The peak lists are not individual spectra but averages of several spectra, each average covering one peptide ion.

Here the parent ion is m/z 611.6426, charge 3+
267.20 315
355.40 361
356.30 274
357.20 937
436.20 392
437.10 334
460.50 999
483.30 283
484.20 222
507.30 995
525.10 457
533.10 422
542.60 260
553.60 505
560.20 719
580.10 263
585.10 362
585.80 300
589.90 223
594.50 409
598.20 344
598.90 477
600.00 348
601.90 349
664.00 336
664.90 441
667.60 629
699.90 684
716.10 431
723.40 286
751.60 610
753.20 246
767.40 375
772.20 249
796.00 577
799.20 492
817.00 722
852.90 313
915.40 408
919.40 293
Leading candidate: [Acetyl]-SLGSLTIAEPAMIAEC[Carbamidomethyl]K [99%]
Monoisotopic mass: 1831.9060 Da
Backbone bonds with an ion: 10 of 16
Taxon: Homo sapiens
Order not shown by the fragments: S4-L5, T6-I7, P10-A11, M12-I13, E15-K17
Interpreted peaks:
- y3, 436.20
- y8^2+, 460.50
- y4, 507.30
- y9^2+, 525.10
- y10^2+, 560.20
- b13^2+, 664.00
- y12^2+, 667.60
- y6, 751.60
- y14^2+, 767.40
- y15^2+, 796.00
- y16^2+, 852.90
- y8, 919.40

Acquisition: Organism of origin: Homo sapiens. Fragmentation = CID. MS2 resolution: low (0.5 m/z tolerance).